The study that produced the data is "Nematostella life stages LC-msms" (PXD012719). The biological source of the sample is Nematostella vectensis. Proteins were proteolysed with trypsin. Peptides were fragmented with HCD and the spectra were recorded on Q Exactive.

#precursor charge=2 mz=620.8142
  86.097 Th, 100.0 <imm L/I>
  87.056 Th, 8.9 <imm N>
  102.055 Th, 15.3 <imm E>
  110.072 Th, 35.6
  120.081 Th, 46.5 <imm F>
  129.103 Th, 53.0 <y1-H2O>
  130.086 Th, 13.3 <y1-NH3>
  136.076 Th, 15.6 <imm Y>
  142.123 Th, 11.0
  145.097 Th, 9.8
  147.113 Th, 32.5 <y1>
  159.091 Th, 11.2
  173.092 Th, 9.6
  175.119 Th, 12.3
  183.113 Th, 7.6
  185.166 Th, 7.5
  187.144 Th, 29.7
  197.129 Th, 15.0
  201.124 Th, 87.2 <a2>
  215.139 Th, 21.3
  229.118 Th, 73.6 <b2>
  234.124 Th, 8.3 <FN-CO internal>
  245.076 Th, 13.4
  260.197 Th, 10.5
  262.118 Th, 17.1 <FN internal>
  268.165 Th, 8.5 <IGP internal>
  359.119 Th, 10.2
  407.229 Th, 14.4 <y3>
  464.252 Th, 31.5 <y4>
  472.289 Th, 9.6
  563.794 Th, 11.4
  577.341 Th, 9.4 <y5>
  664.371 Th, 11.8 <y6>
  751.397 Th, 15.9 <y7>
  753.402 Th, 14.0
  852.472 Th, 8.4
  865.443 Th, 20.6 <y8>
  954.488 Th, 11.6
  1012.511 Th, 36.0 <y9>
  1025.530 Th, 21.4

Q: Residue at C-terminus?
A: Lysine (K)

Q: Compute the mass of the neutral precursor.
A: 1239.614 Da, obtained as 2 × (m/z − 1.00728).

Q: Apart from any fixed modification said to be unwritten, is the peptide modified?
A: No.

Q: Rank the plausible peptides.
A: VEFNSSIGPYK
Probability: 99%

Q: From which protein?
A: Glutamate dehydrogenase (NEMVEDRAFT_v1g169502, A7SE06), residues 83 to 93; the same sequence is also encoded elsewhere (other genes: 1).

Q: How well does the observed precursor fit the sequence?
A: The m/z calculates to 620.8141, so the error is +0.2 ppm.

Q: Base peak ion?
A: m/z 86.097 is identified as imm L/I, representing the immonium ion of leucine or isoleucine.

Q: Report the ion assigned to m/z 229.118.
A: m/z 229.118: b2, the first 2 residues (VE), charge 1+.